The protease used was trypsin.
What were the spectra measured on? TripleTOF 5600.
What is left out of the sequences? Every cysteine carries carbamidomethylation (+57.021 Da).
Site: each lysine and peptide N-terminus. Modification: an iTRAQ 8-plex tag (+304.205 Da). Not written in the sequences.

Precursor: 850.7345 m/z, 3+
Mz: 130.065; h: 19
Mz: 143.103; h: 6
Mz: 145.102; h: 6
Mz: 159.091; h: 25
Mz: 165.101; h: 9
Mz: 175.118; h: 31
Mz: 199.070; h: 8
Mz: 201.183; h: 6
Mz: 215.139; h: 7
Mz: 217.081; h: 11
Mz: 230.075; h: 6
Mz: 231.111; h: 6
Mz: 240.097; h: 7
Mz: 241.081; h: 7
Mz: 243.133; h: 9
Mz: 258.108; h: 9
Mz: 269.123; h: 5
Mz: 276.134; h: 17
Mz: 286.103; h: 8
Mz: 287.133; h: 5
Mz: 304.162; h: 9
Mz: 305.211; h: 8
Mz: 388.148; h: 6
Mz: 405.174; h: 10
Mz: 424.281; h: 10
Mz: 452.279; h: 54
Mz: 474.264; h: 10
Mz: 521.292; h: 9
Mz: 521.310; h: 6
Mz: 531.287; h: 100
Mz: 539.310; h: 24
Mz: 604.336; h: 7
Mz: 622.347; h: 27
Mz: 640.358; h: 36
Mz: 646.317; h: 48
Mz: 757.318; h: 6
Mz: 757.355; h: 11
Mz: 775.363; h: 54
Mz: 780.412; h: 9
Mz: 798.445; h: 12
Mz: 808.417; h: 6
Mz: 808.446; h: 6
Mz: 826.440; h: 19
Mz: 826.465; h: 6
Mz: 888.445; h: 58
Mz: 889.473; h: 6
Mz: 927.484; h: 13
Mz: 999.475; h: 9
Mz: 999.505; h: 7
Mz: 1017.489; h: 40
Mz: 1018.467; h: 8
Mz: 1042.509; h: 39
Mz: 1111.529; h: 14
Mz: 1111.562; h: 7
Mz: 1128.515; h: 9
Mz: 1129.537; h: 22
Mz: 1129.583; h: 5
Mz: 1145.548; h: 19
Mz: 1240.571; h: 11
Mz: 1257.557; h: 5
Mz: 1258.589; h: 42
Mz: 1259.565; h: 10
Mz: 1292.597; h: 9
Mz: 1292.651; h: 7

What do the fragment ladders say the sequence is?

Precursor m/z 850.7345 at 3+ works out to 2549.182 Da neutral mass.

y series, reading in from the C-terminus, initial value water plus a proton (19.018):
y1 175.118: +156.100 = R
y2 304.162: +129.044 = E
y4 474.264: +170.102 = possibly A + V, or G + L/I
y5 531.287: +57.023 = G
y6 646.317: +115.030 = D
y7 775.363: +129.046 = E
y8 888.445: +113.082 = L/I
y9 1017.489: +129.044 = E
y10 1145.548: +128.059 = Q
y11 1292.597: +147.049 = F
From the final y ion to the full peptide (MH+): 1257.59 = residues not identified by this step

Here is the b series, read from the N-terminus and starting from a proton (1.007):
b1 452.279: +451.272 = F with the terminal +304.21
b2 539.310: +87.031 = S
b3 640.358: +101.048 = T
b4 826.440: +186.082 = W
b5 927.484: +101.044 = T
b6 1042.509: +115.025 = D
b7 1129.537: +87.028 = S
b8 1258.589: +129.052 = E

The steps fix FSTWTDSEFQELEDG{170.102}ER, where a mass stands for residues that they leave open. L stands for leucine or isoleucine, which have the same mass.

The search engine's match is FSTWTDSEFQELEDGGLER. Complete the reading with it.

170.102: GL, 170.106 by calculation
The whole peptide comes to 2549.186 Da, against 2549.182 measured.

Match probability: 0.99
Fragment ions:
159.091 → immonium W
175.118 → y1
199.070 → int(TD-H2O)
215.139 → int(EL-CO)
217.081 → int(TD)
230.075 → int(DGG)
240.097 → int(QE-H2O)
243.133 → int(EL)
258.108 → int(QE)
276.134 → int(FQ)
287.133 → y2-NH3
304.162 → y2
305.211 → whole tag
405.174 → int(EFQ)
424.281 → a1
452.279 → b1
474.264 → y4
521.310 → b2-H2O
531.287 → y5
539.310 → b2
622.347 → b3-H2O
640.358 → b3
646.317 → y6
757.355 → y7-H2O
775.363 → y7
798.445 → a4
808.417 → b4-H2O
826.440 → b4
888.445 → y8
927.484 → b5
999.475 → y9-H2O
1017.489 → y9
1042.509 → b6
1111.529 → b7-H2O
1128.515 → y10-NH3
1129.537 → b7
1145.548 → y10
1240.571 → b8-H2O
1258.589 → b8
1292.597 → y11